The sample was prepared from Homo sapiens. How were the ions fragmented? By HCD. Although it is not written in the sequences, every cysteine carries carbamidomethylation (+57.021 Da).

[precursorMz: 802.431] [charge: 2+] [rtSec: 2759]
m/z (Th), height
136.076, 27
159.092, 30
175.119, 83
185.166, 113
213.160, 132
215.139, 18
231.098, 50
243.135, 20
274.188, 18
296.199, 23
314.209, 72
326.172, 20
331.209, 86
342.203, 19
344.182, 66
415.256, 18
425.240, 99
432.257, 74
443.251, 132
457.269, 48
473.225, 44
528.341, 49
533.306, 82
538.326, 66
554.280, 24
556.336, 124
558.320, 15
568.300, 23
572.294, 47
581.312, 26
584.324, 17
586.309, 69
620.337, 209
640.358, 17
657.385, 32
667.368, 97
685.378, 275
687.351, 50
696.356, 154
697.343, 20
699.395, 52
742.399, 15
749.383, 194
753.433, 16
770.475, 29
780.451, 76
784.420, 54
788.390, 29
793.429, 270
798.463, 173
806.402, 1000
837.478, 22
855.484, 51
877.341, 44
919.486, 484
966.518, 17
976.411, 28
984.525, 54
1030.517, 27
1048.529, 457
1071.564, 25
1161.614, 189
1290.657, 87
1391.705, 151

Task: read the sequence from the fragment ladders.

The precursor at m/z 802.431 with charge 2+ has a neutral mass of 1602.847 Da.

y-ion ladder, read starting at the C-terminus, from H2O plus a proton (19.018):
y1 175.119: +156.101 = R
y2 274.188: +99.069 = V
y3 331.209: +57.021 = G
y4 432.257: +101.048 = T
y5 533.306: +101.049 = T
y6 620.337: +87.031 = S
y7 749.383: +129.046 = E
y8 806.402: +57.019 = G
y9 919.486: +113.084 = L/I
y10 1048.529: +129.043 = E
y11 1161.614: +113.085 = L/I
y12 1290.657: +129.043 = E
y13 1391.705: +101.048 = T
Last y -> MH+ (whole peptide): 212.15 = a mass that would fit L/I + V

Reading the b ions from the N-terminus, with a proton (1.007) as the start:
b2 213.160: +212.153 = a mass that would fit L/I + V
b3 314.209: +101.049 = T
b4 443.251: +129.042 = E
b5 556.336: +113.085 = L/I
b6 685.378: +129.042 = E
b7 798.463: +113.085 = L/I
b8 855.484: +57.021 = G
b9 984.525: +129.041 = E
b10 1071.564: +87.039 = S

These steps get as far as {212.153}TELELGESTTGVR, leaving the gaps open. Read L as L or I.

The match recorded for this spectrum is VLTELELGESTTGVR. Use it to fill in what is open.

VL weighs 212.152, for the gap of 212.153.
The peptide's calculated mass is 1602.846 Da.

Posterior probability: 0.99
Ion assignments:
806.402 y8
919.486 y9
1048.529 y10
685.378 b6
793.429 precursor-H2O 2+
620.337 y6
749.383 y7
1161.614 y11
798.463 b7
696.356 y13 2+
1391.705 y13
213.160 b2
443.251 b4
556.336 b5
185.166 a2
425.240 b4-H2O
667.368 b6-H2O
1290.657 y12
331.209 y3
175.119 y1
533.306 y5
780.451 b7-H2O
432.257 y4
314.209 b3
538.326 b5-H2O
344.182 internal LTE
984.525 b9
855.484 b8
687.351 y13-H2O 2+
231.098 internal TE
528.341 a5
457.269 internal LTEL
473.225 internal TELE
657.385 a6
788.390 y8-H2O
1030.517 y10-H2O
581.312 y11 2+
1071.564 b10
296.199 b3-H2O
837.478 b8-H2O
243.135 internal EL
326.172 internal LTE-H2O
215.139 internal LT
415.256 a4
274.188 y2
966.518 b9-H2O